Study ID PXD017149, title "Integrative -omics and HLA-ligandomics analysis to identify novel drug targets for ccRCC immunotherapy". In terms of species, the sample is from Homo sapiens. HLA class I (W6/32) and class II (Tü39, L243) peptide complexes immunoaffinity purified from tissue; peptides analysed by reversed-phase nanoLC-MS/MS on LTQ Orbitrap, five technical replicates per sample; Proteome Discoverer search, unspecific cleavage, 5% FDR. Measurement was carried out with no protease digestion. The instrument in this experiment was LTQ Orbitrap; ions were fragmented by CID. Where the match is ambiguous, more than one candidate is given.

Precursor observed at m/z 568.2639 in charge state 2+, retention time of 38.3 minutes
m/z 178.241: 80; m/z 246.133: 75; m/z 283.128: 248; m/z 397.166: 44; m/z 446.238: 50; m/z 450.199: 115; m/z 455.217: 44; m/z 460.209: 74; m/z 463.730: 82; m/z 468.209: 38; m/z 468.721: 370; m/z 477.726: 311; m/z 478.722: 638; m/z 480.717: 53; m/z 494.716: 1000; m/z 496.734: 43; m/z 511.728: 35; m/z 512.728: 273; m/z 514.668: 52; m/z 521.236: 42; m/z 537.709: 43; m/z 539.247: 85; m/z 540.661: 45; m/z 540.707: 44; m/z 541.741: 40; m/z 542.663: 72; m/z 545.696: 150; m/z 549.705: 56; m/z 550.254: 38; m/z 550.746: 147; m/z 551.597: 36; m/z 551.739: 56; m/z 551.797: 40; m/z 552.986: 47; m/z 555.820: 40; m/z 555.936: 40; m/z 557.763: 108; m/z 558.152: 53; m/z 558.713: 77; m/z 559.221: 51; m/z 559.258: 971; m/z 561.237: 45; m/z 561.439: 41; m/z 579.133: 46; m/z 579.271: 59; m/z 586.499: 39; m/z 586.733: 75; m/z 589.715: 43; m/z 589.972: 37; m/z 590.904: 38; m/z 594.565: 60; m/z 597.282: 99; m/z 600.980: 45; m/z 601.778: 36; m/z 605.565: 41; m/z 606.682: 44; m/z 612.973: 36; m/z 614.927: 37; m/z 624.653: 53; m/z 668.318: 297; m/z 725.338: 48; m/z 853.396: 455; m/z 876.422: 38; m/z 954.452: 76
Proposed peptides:
1) MQHSLAGQTY: 0.99
Chemical formula: C48H74N14O16S | Error: +0.4 ppm | Explained intensity: 43% | Order not shown by the fragments: M1-Q2, S4-L5
Marked peaks: 283.13 -> y2, 397.17 -> b3, 450.20 -> y4-H2O, 468.21 -> y4, 468.72 -> b9-H2O++, 477.73 -> b9++, 521.24 -> y5-H2O, 539.25 -> y5, 559.26 -> precursor-H2O++, 579.27 -> b5-H2O, 597.28 -> b5, 668.32 -> b6, 725.34 -> b7, 853.40 -> b8, 876.42 -> y8, 954.45 -> b9